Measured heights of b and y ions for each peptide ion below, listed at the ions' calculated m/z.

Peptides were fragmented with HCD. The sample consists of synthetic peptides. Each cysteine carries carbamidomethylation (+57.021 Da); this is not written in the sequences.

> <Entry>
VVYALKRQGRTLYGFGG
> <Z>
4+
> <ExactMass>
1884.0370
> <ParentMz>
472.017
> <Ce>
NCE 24
133.061(550) (y2)
199.144(238) (b2)
280.129(17) (y3)
362.207(22) (b3)
433.245(8) (b4)
462.617(9) (b12^3)
516.972(25) (b13^3)
535.979(679) (b14^3)
546.329(6) (b5)
562.974(120) (y15^3)
585.002(335) (b15^3)
595.997(26) (y16^3)
604.009(496) (b16^3)
693.422(15) (b12^2)
762.426(8) (y14^2)
774.954(16) (b13^2)
803.465(1000) (b14^2)
876.999(9) (b15^2)

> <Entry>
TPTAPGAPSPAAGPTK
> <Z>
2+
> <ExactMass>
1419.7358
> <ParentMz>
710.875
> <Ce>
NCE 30
147.113(40) (y1)
199.108(190) (b2)
300.155(151) (b3)
345.213(41) (y3)
371.193(351) (b4)
402.235(80) (y4)
413.227(23) (y9^2)
468.245(13) (b5)
473.272(50) (y5)
525.267(17) (b6)
525.783(264) (y12^2)
561.301(36) (y13^2)
596.304(66) (b7)
641.362(116) (y7)
660.351(51) (y15^2)
728.394(17) (y8)
825.446(377) (y9)
896.484(50) (y10)
953.505(117) (y11)
1050.558(1000) (y12)
1121.595(88) (y13)
1222.643(75) (y14)

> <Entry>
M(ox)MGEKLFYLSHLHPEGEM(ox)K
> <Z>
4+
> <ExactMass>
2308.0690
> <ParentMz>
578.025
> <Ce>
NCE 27
147.113(247) (y1)
279.083(150) (b2)
294.148(165) (y2)
353.657(407) (y6^2)
422.187(98) (y7^2)
427.201(91) (b7^2)
431.880(59) (y11^3)
478.729(85) (y8^2)
480.212(82) (y4)
486.234(121) (y12^3)
508.733(122) (b8^2)
535.257(190) (y13^3)
535.263(190) (b13^3)
547.258(195) (y9^2)
565.275(64) (b9^2)
590.774(626) (y10^2)
647.316(499) (y11^2)
672.650(235) (b17^3)
677.320(91) (b11^2)
677.672(1000) (y17^3)
706.308(519) (y6)
721.352(71) (y18^3)
728.848(478) (y12^2)
802.382(441) (y13^2)
802.392(441) (b13^2)
843.367(61) (y7)
853.395(99) (b7)
1016.458(60) (b8)

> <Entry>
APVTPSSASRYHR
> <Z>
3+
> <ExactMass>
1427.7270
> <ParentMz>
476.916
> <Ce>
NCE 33
169.097(162) (b2)
175.119(185) (y1)
268.166(34) (b3)
312.178(6) (y2)
369.213(33) (b4)
438.725(15) (y7^2)
475.241(23) (y3)
482.241(56) (y8^2)
530.768(1000) (y9^2)
559.285(253) (b11^2)
581.292(977) (y10^2)
630.826(825) (y11^2)
679.352(156) (y12^2)
1060.528(8) (y9)

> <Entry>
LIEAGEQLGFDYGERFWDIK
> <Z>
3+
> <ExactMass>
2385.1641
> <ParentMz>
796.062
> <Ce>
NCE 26
147.113(45) (y1)
227.175(403) (b2)
260.197(242) (y2)
356.218(153) (b3)
375.224(9) (y3)
427.255(50) (b4)
484.277(20) (b5)
607.304(43) (y9^2)
613.319(22) (b6)
664.817(18) (y10^2)
708.372(10) (y5)
738.351(20) (y11^2)
741.378(30) (b7)
766.862(277) (y12^2)
823.404(117) (y13^2)
854.462(21) (b8)
887.433(121) (y14^2)
951.955(102) (y15^2)
980.465(456) (y16^2)
1015.984(496) (y17^2)
1050.537(8) (y8)
1080.505(1000) (y18^2)
1137.047(51) (y19^2)
1213.600(29) (y9)
1532.717(9) (y12)

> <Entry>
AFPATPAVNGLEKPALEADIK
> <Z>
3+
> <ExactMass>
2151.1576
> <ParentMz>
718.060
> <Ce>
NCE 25
147.113(93) (y1)
219.113(465) (b2)
260.197(466) (y2)
316.166(128) (b3)
387.203(73) (b4)
428.742(74) (y8^2)
446.261(73) (y4)
488.250(178) (b5)
642.364(80) (y12^2)
697.377(49) (b14^2)
699.385(49) (y13^2)
748.920(39) (y14^2)
832.965(1000) (y16^2)
856.477(257) (y8)
883.488(446) (y17^2)
919.007(135) (y18^2)
946.991(54) (b19^2)
967.533(576) (y19^2)
984.572(58) (y9)
1283.721(59) (y12)

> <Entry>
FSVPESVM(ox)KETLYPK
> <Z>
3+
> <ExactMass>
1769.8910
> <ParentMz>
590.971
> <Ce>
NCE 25
147.113(8) (y1)
235.108(121) (b2)
244.166(87) (y2)
334.176(11) (b3)
407.229(15) (y3)
439.753(2) (y7^2)
513.270(50) (y8^2)
520.313(5) (y4)
562.805(4) (y9^2)
606.321(39) (y10^2)
621.361(8) (y5)
670.842(26) (y11^2)
719.368(1000) (y12^2)
750.403(8) (y6)
768.903(184) (y13^2)
812.419(122) (y14^2)
878.498(5) (y7)
1025.534(8) (y8)
1124.602(3) (y9)
1211.634(9) (y10)
1340.677(2) (y11)
1437.729(2) (y12)

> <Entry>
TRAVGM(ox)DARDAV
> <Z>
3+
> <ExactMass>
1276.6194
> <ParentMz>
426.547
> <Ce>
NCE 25
118.086(212) (y1)
189.123(24) (y2)
243.145(27) (b5^2)
258.156(32) (b2)
266.148(4) (y5^2)
316.663(99) (b6^2)
323.661(14) (y6^2)
329.193(69) (b3)
374.176(93) (b7^2)
397.179(65) (y7^2)
409.695(7) (b8^2)
425.690(38) (y8^2)
428.262(213) (b4)
460.251(198) (y4)
475.224(4) (y9^2)
485.283(573) (b5)
487.745(45) (b9^2)
531.289(229) (y5)
545.259(614) (b10^2)
580.777(1000) (b11^2)
588.793(14) (y11^2)
632.318(45) (b6)
646.315(517) (y6)
747.345(78) (b7)
793.351(15) (y7)
850.372(28) (y8)

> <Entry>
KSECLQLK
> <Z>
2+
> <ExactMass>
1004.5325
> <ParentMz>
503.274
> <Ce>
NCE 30
147.113(525) (y1)
216.134(33) (b2)
260.197(173) (y2)
373.679(25) (b6^2)
388.255(83) (y3)
501.340(77) (y4)
505.208(27) (b4)
618.292(128) (b5)
661.370(154) (y5)
746.350(183) (b6)
790.413(267) (y6)
859.434(185) (b7)
877.445(1000) (y7)

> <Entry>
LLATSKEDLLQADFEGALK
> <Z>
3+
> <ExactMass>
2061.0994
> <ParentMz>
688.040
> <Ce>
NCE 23
147.113(26) (y1)
227.175(388) (b2)
260.197(24) (y2)
298.213(77) (b3)
331.234(6) (y3)
388.255(49) (y4)
390.200(6) (y7^2)
399.260(29) (b4)
425.719(10) (y8^2)
429.732(14) (b8^2)
486.274(80) (b9^2)
489.748(136) (y9^2)
517.298(46) (y5)
542.816(91) (b10^2)
546.290(62) (y10^2)
606.845(164) (b11^2)
614.387(7) (b6)
642.364(68) (b12^2)
660.346(4) (y12^2)
664.366(94) (y6)
699.877(34) (b13^2)
743.430(6) (b7)
773.412(7) (b14^2)
779.393(263) (y7)
788.914(27) (y14^2)
832.430(76) (y15^2)
837.933(7) (b15^2)
850.430(464) (y8)
858.457(99) (b8)
866.444(9) (b16^2)
882.954(210) (y16^2)
901.962(15) (b17^2)
918.473(1000) (y17^2)
958.504(11) (b18^2)
971.541(264) (b9)
975.015(82) (y18^2)
978.489(282) (y9)
1084.625(155) (b10)
1091.573(22) (y10)
1204.657(3) (y11)
1212.683(12) (b11)
1319.684(3) (y12)
1448.727(7) (y13)

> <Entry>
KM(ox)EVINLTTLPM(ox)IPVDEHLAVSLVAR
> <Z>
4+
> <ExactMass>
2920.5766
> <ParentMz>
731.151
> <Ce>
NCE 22
175.119(11) (y1)
366.191(16) (b6^2)
422.733(56) (b7^2)
473.257(59) (b8^2)
523.781(47) (b9^2)
545.341(11) (y5)
547.819(22) (y10^2)
580.323(43) (b10^2)
588.322(456) (y16^3)
617.333(28) (b5)
626.017(51) (y17^3)
659.699(12) (y18^3)
693.382(42) (y19^3)
702.367(13) (b12^2)
703.394(125) (y13^2)
758.909(12) (b13^2)
759.936(38) (y14^2)
833.453(46) (y15^2)
844.460(37) (b7)
881.980(1000) (y16^2)
938.522(53) (y17^2)
945.507(33) (b8)
989.046(72) (y18^2)
1039.569(28) (y19^2)
1046.555(62) (b9)
1159.639(70) (b10)
1405.780(19) (y13)

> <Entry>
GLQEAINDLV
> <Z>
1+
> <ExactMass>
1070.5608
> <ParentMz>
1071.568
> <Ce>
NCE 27
299.171(157) (b3)
428.214(204) (b4)
499.251(1000) (b5)
573.324(96) (y5)
612.335(738) (b6)
726.378(97) (b7)
773.404(60) (y7)
841.405(382) (b8)
901.463(55) (y8)
954.489(374) (b9)

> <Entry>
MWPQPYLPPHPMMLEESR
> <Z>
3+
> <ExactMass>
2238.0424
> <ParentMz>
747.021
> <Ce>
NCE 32
175.119(63) (y1)
262.151(80) (y2)
318.127(123) (b2)
391.194(25) (y3)
496.731(52) (y8^2)
520.236(21) (y4)
565.260(102) (y9^2)
613.786(59) (y10^2)
633.320(43) (y5)
662.313(1000) (y11^2)
718.855(103) (y12^2)
764.361(46) (y6)
848.913(396) (y14^2)
895.401(27) (y7)
989.457(41) (b16^2)
992.454(288) (y8)
1129.513(19) (y9)
1226.566(138) (y10)
1323.618(370) (y11)
1436.703(29) (y12)
1696.819(35) (y14)

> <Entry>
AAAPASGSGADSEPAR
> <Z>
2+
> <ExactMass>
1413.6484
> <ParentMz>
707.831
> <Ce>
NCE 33
143.081(176) (b2)
175.119(55) (y1)
214.119(80) (b3)
311.171(53) (b4)
343.209(143) (y3)
382.208(35) (b5)
469.241(35) (b6)
552.749(27) (y12^2)
559.283(156) (y5)
601.276(1000) (y13^2)
636.794(201) (y14^2)
674.310(105) (y6)
745.348(47) (y7)
802.369(159) (y8)
889.401(144) (y9)
946.422(294) (y10)
1033.454(450) (y11)
1104.492(207) (y12)
1201.544(286) (y13)